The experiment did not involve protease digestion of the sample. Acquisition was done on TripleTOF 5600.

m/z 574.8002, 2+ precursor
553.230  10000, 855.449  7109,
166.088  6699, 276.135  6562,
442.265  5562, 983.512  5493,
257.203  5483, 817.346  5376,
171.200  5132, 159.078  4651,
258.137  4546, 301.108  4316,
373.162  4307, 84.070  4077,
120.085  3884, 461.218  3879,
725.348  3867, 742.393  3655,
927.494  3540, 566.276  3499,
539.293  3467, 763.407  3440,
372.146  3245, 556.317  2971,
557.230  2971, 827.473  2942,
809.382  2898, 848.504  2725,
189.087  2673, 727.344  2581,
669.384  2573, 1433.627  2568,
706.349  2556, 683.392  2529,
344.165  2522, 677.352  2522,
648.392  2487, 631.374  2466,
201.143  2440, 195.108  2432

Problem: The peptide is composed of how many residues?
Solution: Number of residues: 10.

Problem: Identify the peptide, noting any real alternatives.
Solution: GENAEKLLQF
Posterior probability: 0.99

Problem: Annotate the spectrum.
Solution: 159.078 = a2, 166.088 = y1, 276.135 = y2-H2O, 301.108 = b3, 372.146 = b4, 442.265 = internal AEKL, 566.276 = p-NH3^2+, 631.374 = y5-NH3, 648.392 = y5, 725.348 = b7-NH3, 742.393 = b7, 848.504 = y7, 855.449 = b8, 983.512 = b9